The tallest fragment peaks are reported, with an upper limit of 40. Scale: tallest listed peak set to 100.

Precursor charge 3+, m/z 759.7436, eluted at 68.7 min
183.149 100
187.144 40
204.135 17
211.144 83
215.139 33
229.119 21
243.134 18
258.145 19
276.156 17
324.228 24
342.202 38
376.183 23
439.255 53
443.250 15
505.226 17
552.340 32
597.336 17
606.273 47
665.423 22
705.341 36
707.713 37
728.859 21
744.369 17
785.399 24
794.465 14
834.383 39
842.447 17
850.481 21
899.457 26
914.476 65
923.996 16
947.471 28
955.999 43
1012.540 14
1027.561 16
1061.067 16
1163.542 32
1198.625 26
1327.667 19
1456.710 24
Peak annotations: 276.156 is y2 +EK | 597.336 is y5 +HAI | 744.369 is y6 +M[+15.9949] | 914.476 is y8 +GL | 1027.561 is y9 +L | 1198.625 is y11 +GN | 1327.667 is y12 +E | 1456.710 is y13 +E | 728.859 is y13 2+ | 785.399 is y14 2+ +I | 899.457 is y16 2+ +DL | 955.999 is y17 2+ +L | 1012.540 is y18 2+ +L | 1061.067 is y19 2+ +P | 707.713 is y19 3+ | 258.145 is y2-H2O | 443.250 is y4-NH3 | 850.481 is y8-CH4SO | 923.996 is y17-CH4SO 2+ | 324.228 is PLL internal | 342.202 is LLD internal | 439.255 is PLLD internal | 552.340 is PLLDL internal | 665.423 is PLLDLI internal
Match: GVPLLDLIEEGNLGLM[+15.9949]HAIEK
Chance of being right: 99%
Next best: -
Molecular formula: C101H169N25O32S; Precursor error: +0.2 ppm; Explained intensity: 52%; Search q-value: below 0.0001; Source protein: RNA polymerase sigma factor RpoS (rpoS, Q0K953); Position in protein: 175-195; Measured neutral mass: 2276.209 Da

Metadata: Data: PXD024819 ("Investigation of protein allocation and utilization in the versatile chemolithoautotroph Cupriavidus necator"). Origin (species): Cupriavidus necator H16. The study asks how the chemolithoautotroph Cupriavidus necator H16 allocates its proteome across growth conditions. Cells were grown in chemostats limited by fructose, formate, succinate or ammonium, with the dilution (growth) rate raised stepwise from 0.05 to 0.25 per hour. Steady-state proteomes were quantified label-free and used to constrain a resource balance analysis model. Enzymatic digestion was performed using trypsin. MS instrument: Q Exactive HF | fragmentation: HCD.